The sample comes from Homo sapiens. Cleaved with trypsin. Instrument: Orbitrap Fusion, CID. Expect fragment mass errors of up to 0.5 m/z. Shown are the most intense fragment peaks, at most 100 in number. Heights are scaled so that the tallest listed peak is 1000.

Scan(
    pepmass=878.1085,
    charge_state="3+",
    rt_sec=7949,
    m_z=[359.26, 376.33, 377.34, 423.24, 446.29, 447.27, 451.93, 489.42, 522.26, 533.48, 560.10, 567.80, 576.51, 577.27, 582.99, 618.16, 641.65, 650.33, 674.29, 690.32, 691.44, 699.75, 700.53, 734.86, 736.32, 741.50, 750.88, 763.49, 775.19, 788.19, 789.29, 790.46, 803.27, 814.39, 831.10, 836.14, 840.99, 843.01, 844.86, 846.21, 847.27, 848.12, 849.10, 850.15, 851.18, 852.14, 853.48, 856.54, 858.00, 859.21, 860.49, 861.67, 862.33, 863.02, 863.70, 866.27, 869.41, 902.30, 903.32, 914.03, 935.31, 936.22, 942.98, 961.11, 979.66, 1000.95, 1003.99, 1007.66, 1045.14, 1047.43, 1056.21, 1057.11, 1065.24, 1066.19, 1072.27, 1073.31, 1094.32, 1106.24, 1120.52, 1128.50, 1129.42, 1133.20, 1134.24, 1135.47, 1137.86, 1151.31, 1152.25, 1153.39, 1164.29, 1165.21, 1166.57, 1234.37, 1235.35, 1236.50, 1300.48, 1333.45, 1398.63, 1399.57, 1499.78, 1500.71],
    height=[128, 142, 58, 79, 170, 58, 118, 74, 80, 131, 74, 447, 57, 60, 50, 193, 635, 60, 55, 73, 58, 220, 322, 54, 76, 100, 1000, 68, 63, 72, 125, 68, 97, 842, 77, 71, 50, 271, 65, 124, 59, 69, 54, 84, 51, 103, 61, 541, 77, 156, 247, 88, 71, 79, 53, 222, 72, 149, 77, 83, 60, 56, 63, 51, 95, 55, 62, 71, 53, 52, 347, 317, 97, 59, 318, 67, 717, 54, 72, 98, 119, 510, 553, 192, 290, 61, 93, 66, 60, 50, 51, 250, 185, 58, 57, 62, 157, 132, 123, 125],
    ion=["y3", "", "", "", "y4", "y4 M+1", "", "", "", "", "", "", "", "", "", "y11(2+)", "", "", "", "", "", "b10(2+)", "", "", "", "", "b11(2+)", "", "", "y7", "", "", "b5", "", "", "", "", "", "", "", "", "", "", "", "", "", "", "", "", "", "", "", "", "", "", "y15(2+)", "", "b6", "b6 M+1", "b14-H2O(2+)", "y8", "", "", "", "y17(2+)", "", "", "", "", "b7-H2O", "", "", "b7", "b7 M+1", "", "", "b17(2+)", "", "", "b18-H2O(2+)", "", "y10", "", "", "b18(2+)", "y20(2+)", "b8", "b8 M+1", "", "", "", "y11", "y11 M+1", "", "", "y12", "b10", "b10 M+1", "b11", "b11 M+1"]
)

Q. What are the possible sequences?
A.
  [+229.1629]-TQSEQVYSFVTPTFDQVSPSR (0.99)

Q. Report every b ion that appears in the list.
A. b5, b6, b7, b8, b10, b11, b17 and b18.